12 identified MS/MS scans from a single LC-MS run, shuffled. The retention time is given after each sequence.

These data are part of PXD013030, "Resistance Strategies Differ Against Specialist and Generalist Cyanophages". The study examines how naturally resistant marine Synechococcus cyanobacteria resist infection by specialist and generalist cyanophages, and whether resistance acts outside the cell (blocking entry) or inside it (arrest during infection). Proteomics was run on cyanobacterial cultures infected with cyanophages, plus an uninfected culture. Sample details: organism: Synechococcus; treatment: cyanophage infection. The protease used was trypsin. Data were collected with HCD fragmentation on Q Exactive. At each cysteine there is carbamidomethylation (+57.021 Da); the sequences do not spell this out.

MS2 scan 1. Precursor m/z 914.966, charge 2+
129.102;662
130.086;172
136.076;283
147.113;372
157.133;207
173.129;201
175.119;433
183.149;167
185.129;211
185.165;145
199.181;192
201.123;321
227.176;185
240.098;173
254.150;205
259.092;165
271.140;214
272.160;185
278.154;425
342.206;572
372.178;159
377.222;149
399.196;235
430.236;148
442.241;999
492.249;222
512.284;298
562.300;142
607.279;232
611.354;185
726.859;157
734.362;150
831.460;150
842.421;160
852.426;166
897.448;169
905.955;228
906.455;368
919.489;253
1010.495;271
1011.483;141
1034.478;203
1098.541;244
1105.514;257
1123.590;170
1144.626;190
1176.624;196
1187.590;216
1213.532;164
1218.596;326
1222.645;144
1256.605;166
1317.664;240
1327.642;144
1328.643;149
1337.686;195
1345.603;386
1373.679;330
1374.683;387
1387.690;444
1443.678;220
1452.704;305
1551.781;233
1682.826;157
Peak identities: y1 (147.113), y2 (278.154), y3 (377.222), y4 (492.249), y5 (607.279), y13 (1387.690), b4 (442.241), b8 (852.426), b10 (1010.495), b11 (1123.590), b11++ (562.300), b12 (1222.645), b13 (1337.686), b14 (1452.704), b14++ (726.859), b15 (1551.781), b16 (1682.826), y1-H2O (129.102), y1-NH3 (130.086), parent-H2O++ (905.955), parent-NH3++ (906.455), SAL-H2O internal (254.150), SAL internal (272.160)
Putative IDs: {"GRLDPNQASALVDDVMK": "confident"}
Elution time: 167.0 minutes

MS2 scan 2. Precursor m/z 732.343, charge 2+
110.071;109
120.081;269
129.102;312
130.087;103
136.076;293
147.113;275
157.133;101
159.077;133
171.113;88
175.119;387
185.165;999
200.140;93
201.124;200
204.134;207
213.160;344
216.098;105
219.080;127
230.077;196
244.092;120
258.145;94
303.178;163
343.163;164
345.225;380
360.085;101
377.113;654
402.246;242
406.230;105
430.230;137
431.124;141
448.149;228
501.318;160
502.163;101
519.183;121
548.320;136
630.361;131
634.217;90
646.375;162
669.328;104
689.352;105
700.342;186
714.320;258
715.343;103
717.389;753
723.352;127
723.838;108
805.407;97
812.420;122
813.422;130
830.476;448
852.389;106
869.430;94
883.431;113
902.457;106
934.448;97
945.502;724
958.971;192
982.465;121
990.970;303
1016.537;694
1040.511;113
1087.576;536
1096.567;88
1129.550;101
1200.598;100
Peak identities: y1 (175.119), y2 (303.178), y3 (402.246), y4 (501.318), y5 (630.361), y6 (717.389), y7 (830.476), y8 (945.502), y9 (1016.537), y10 (1087.576), b2 (230.077), b3 (377.113), b4 (448.149), b5 (519.183), b6 (634.217), b3-NH3 (360.085), b4-NH3 (431.124), b5-NH3 (502.163), parent-CH4SO++ (700.342), parent-NH3++ (723.838), IS internal (201.124), M(ox)A internal (219.080)
Putative IDs: {"DNM(ox)AADISEVVQR": "confident"}
Elution time: 123.3 minutes

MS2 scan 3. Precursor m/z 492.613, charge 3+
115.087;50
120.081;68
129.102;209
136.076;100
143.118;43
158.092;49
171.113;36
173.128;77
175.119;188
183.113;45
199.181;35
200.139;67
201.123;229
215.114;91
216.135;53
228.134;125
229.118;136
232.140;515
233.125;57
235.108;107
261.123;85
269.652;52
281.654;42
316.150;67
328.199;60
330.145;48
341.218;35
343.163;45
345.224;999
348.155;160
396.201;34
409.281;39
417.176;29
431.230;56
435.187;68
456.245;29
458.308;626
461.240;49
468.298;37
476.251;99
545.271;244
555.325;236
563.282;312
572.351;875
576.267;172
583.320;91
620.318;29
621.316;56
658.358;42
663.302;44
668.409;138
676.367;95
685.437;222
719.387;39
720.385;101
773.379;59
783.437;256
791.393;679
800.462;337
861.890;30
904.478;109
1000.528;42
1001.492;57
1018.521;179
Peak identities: y1 (175.119), y2 (232.140), y3 (345.224), y4 (458.308), y5 (572.351), y6 (685.437), y7 (800.462), b2 (216.135), b4 (476.251), b5 (563.282), b6 (676.367), b7 (791.393), b7++ (396.201), b8 (904.478), b9 (1018.521), y1-NH3 (158.092), y2-NH3 (215.114), y3-NH3 (328.199), y5-NH3 (555.325), y6-NH3 (668.409), y7-NH3 (783.437), b5-H2O (545.271), b6-H2O (658.358), b7-H2O (773.379), b9-NH3 (1001.492), LG-CO internal (143.118), LG internal (171.113), SI-CO internal (173.128), SI-H2O internal (183.113), LN-CO internal (200.139), SI internal (201.123), LN internal (228.134), ID internal (229.118), PY internal (261.123), SID internal (316.150), SPY-H2O internal (330.145), LNL internal (341.218), DLN internal (343.163), SPY internal (348.155), SPYS internal (435.187), IDLN internal (456.245), PYSI internal (461.240), PYSID internal (576.267), imm(Y) (136.076)
Putative IDs: {"KSPYSIDLNLLGR": "confident"}
Elution time: 165.0 minutes

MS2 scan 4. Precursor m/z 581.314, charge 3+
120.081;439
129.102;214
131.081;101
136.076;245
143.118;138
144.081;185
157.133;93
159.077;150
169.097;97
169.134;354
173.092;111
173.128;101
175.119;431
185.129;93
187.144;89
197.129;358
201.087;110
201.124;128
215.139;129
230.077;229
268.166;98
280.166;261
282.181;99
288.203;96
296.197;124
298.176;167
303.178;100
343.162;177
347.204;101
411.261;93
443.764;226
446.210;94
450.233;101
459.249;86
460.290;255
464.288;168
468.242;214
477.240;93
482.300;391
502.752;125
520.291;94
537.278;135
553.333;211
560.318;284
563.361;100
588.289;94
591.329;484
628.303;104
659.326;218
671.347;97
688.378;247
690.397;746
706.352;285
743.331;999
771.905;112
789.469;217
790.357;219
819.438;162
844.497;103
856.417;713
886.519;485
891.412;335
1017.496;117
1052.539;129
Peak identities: y1 (175.119), y3 (347.204), y4 (460.290), y5 (591.329), y6 (690.397), y7 (789.469), y8 (886.519), y8++ (443.764), b6 (628.303), b7 (743.331), b8 (856.417), b9++ (477.240), b10 (1052.539), PVV internal (296.197)
Putative IDs: {"LRDAGDDLPVVMLTAR": "confident"}
Elution time: 163.4 minutes

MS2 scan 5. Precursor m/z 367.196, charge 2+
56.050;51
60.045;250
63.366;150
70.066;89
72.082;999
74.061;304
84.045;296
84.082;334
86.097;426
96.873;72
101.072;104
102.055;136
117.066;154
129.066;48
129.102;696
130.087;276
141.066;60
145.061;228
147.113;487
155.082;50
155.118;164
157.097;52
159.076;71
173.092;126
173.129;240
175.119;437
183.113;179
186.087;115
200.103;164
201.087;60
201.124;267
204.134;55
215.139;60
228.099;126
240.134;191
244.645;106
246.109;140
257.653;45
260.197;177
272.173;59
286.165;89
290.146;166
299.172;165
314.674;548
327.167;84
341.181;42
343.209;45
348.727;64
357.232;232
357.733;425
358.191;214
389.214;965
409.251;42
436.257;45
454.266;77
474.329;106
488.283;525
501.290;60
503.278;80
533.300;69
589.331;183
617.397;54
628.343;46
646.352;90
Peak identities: y1 (175.119), y2 (290.146), y3 (389.214), y4 (488.283), y4++ (244.645), y5 (589.331), y6 (646.352), b2 (145.061), b3 (246.109), y5-H2O++ (286.165), y6-H2O (628.343), y6-H2O++ (314.674), b3-H2O (228.099), b4-H2O (327.167), a1 (60.045), a2 (117.066), parent-H2O++ (358.191), GT-H2O internal (141.066), GT internal (159.076), TV-CO internal (173.129), TV-H2O internal (183.113), TV internal (201.124), imm(V) (72.082), imm(T) (74.061)
Putative IDs: {"SGTVVDR": "confident"}
Elution time: 46.5 minutes

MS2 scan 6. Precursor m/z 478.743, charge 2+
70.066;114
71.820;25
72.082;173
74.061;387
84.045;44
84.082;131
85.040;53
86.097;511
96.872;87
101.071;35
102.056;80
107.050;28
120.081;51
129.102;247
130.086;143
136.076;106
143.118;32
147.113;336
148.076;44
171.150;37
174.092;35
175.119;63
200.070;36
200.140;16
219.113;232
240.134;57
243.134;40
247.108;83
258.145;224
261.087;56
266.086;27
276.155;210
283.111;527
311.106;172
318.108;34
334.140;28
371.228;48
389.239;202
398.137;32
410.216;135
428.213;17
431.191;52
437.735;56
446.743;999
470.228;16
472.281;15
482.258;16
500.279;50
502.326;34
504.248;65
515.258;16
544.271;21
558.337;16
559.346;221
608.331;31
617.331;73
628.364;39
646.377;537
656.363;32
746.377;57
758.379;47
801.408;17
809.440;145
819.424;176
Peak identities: y1 (147.113), y2 (276.155), y3 (389.239), y4 (502.326), y5 (559.346), y6 (646.377), y7 (809.440), b2 (311.106), b3 (398.137), y1-H2O (129.102), y1-NH3 (130.086), y2-H2O (258.145), y3-H2O (371.228), y6-H2O (628.364), b2-CH4SO (247.108), b3-CH4SO (334.140), b5-CH4SO (504.248), b6-CH4SO (617.331), b7-CH4SO (746.377), a2 (283.111), parent-CH4SO++ (446.743), parent-NH3++ (470.228), LE internal (243.134), imm(E-H2O) (84.045), imm(K-NH3) (84.082), imm(L/I) (86.097), imm(E) (102.056), imm(Y) (136.076)
Putative IDs: {"M(ox)YSGILEK": "confident"}
Elution time: 85.5 minutes

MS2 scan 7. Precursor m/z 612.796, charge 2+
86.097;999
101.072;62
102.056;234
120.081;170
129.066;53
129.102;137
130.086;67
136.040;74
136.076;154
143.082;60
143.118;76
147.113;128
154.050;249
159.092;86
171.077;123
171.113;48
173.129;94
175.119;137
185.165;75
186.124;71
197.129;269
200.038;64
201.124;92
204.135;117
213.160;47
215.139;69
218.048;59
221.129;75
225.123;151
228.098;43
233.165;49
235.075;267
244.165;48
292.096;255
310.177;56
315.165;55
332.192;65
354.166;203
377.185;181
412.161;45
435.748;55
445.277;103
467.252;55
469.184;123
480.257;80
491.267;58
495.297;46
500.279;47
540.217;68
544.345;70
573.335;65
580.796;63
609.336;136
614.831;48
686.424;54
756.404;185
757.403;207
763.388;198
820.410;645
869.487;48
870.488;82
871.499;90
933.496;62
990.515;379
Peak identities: y1 (175.119), y4 (480.257), y6 (763.388), y7 (820.410), y8 (933.496), y8++ (467.252), y9 (990.515), b2 (235.075), b3 (292.096), b2-CH4SO (171.077), b3-CH4SO (228.098), parent-CH4SO++ (580.796), GI-CO internal (143.118), GI internal (171.113), imm(L/I) (86.097), imm(F) (120.081), imm(W) (159.092)
Putative IDs: {"SM(ox)GIGPWSAFR": "confident"}
Elution time: 158.6 minutes

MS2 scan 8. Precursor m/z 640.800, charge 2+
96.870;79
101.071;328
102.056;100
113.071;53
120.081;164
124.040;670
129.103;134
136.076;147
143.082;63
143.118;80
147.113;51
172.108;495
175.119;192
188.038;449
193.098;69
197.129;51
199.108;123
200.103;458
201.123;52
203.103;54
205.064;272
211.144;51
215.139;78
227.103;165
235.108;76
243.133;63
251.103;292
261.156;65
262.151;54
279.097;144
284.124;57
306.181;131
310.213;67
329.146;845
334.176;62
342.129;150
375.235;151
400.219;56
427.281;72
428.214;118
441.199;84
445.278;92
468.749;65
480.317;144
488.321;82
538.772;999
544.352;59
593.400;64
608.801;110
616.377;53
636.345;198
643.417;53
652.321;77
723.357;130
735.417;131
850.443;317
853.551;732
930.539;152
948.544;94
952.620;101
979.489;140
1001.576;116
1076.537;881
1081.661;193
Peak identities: y1 (175.119), y3 (375.235), y5 (636.345), y6 (735.417), y7 (850.443), y8 (979.489), y9 (1076.537), y9++ (538.772), b2 (205.064), parent-CH4SO++ (608.801), PED internal (342.129), PEDV internal (441.199), imm(E) (102.056), imm(F) (120.081)
Putative IDs: {"GM(ox)PEDVFNSLR": "confident"}
Elution time: 145.7 minutes

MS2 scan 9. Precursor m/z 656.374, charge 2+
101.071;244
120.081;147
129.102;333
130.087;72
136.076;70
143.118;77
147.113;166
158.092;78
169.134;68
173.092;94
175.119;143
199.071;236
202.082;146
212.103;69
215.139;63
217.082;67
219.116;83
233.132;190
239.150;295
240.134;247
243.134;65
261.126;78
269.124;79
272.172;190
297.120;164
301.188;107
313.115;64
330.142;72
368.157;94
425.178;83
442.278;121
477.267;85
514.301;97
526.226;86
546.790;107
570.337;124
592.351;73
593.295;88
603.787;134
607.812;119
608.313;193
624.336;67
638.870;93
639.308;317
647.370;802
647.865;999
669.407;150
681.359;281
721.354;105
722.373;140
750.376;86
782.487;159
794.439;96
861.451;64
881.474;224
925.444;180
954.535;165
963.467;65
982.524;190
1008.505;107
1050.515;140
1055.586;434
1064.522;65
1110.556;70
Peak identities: y1 (175.119), y2 (272.172), y4 (442.278), y5 (570.337), y6 (669.407), y7 (782.487), y9 (954.535), y10 (1055.586), y1-NH3 (158.092), b2-H2O (239.150), b2-NH3 (240.134), a1 (101.071), parent-H2O++ (647.370), parent-NH3++ (647.865)
Putative IDs: {"QKTGDIVQGLPR": "confident"}
Elution time: 94.1 minutes

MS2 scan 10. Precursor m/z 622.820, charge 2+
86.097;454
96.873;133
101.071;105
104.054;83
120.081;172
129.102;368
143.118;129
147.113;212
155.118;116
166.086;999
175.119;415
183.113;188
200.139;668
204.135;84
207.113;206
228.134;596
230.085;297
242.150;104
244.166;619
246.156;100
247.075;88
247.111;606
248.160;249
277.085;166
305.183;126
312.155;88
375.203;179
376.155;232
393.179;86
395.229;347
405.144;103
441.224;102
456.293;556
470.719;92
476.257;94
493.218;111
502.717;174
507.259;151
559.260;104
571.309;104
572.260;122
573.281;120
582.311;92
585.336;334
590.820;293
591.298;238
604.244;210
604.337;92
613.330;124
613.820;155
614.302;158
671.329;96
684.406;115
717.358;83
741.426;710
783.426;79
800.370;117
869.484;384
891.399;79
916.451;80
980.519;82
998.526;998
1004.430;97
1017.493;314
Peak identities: y1 (175.119), y2 (246.156), y4 (456.293), y5 (585.336), y6 (684.406), y7 (741.426), y8 (869.484), y9 (998.526), y10++ (573.281), b2 (247.111), b3 (376.155), y9-H2O (980.519), b2-CH4SO (183.113), b3-CH4SO (312.155), parent-CH4SO++ (590.820), parent-H2O++ (613.820), parent-NH3++ (614.302), M(ox)EQ internal (405.144), imm(L/I) (86.097), imm(Q) (101.071), imm(M) (104.054)
Putative IDs: {"VM(ox)EQGVEPIAR": "confident"}
Elution time: 75.2 minutes

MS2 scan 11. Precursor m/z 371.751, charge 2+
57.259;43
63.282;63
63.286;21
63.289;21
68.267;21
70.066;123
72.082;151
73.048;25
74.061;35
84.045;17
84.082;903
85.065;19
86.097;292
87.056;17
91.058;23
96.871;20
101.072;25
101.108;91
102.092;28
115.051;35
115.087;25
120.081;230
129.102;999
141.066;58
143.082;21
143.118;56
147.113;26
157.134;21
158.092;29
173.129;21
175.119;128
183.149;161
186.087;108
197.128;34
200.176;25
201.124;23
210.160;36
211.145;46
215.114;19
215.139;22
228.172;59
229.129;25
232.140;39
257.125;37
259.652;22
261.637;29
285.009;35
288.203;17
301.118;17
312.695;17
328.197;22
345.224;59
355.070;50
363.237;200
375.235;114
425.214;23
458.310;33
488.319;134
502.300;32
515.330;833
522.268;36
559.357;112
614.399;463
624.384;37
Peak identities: y1 (175.119), y2 (232.140), y3 (345.224), y4 (458.310), y5 (515.330), y6 (614.399), b2 (228.172), y1-NH3 (158.092), y2-NH3 (215.114), y3-NH3 (328.197), b2-H2O (210.160), b2-NH3 (211.145), a1 (101.108), a2 (200.176), parent-NH3++ (363.237), imm(V) (72.082), imm(K-NH3) (84.082), imm(L/I) (86.097)
Putative IDs: {"KVGLLGR": "confident"}
Likely interfering peptide: GGAALSIR/2 at m/z 372.72, with b2 (115.051), b3 (186.087), b4 (257.125), y2 (288.203), y3 (375.235), y4 (488.319), y5 (559.357)
Elution time: 73.2 minutes

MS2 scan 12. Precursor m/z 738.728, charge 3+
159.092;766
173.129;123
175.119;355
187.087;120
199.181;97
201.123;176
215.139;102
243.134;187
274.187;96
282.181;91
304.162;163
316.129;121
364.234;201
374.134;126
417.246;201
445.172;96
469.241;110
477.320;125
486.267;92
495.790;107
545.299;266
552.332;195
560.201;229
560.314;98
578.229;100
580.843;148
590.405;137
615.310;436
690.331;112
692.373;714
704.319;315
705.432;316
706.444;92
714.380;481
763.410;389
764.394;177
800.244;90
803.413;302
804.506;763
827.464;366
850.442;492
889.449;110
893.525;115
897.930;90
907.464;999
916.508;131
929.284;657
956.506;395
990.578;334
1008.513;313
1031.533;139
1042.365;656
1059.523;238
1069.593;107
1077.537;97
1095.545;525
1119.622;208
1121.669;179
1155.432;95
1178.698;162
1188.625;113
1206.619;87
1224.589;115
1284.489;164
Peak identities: y1 (175.119), y2 (304.162), y3 (417.246), y4 (545.299), y5 (692.373), y6 (763.410), y7 (850.442), y8 (907.464), y9 (1008.513), y10 (1095.545), y11 (1224.589), b3 (364.234), b4 (477.320), b5 (590.405), b6 (705.432), b7 (804.506), b8 (990.578), b8++ (495.790), b9 (1119.622), b9++ (560.314), y8-H2O (889.449), y10-H2O (1077.537), a2 (199.181), LE-CO internal (215.139), LE internal (243.134), WE internal (316.129), imm(W) (159.092)
Putative IDs: {"LLHLLDVWESTGSAFQLER": "probable"}
Elution time: 224.7 minutes